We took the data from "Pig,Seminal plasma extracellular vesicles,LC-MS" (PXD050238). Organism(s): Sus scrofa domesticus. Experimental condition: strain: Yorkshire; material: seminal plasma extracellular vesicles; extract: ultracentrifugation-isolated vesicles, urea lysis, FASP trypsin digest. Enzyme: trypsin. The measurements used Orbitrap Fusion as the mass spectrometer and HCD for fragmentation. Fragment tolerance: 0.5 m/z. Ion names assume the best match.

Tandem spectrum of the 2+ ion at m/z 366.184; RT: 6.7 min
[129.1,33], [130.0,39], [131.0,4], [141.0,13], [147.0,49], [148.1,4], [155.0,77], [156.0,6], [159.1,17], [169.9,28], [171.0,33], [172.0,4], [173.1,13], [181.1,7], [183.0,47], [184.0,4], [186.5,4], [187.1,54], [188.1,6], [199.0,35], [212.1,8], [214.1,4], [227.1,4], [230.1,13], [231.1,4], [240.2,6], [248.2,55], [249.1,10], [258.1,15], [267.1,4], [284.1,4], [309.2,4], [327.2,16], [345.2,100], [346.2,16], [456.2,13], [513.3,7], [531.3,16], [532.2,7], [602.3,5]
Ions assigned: y1 at 147.0; y2 at 248.2; y3 at 345.2; y5 at 531.3; y6 at 602.3; b3 at 258.1; y1-H2O at 129.1; y3-H2O at 327.2; y5-H2O at 513.3; b2-H2O at 183.0; b3-H2O at 240.2; a2 at 173.1; a3 or y2-H2O at 230.1; y4-H2O or a5 at 456.2; y5 M+1 at 532.2
Peptide candidates: {"EAGEPTK": "99%"}
Modified residues: none
Elemental formula: C30H50N8O13
Theoretical neutral mass: 730.3497 Da
Explained intensity: 50%
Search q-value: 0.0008
From protein: Brain abundant membrane attached signal protein 1 (BASP1, A0A8D0PSH7)
Protein's organism: Sus scrofa